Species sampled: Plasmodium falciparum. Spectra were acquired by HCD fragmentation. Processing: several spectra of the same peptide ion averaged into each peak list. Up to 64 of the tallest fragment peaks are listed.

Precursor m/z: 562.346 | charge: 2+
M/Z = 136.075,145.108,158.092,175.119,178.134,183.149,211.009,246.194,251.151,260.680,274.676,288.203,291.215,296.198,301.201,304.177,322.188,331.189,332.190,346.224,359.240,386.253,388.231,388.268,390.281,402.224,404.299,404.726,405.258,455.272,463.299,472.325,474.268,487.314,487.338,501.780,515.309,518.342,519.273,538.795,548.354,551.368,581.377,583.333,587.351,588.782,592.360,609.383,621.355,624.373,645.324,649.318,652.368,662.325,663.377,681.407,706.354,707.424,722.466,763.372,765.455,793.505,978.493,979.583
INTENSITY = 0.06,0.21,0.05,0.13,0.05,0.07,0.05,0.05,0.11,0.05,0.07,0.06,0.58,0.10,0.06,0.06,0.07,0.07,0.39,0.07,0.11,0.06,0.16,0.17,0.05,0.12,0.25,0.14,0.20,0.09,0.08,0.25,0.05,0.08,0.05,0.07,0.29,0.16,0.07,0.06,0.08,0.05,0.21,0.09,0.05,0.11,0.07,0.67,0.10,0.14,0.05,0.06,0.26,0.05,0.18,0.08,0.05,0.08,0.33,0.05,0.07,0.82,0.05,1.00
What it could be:
1. [+144.1021]-WALHILAR [almost certain]
Formula: C51[13C]3H86N15[15N]O10
Calculated monoisotopic mass: 1122.6784 Da
Intensity explained: 39%
Backbone bonds with an ion: 6 of 7
Annotation: {"cleaved tag": 145.108, "y1-NH3": 158.092, "y1": 175.119, "int(ALH)": 322.188, "b1": 331.189, "y3": 359.240, "b2": 402.224, "y4": 472.325, "a3": 487.314, "b3": 515.309, "y5-NH3": 592.360, "y5": 609.383, "a4": 624.373, "b4": 652.368, "y6": 722.466, "b5": 765.455, "y7": 793.505}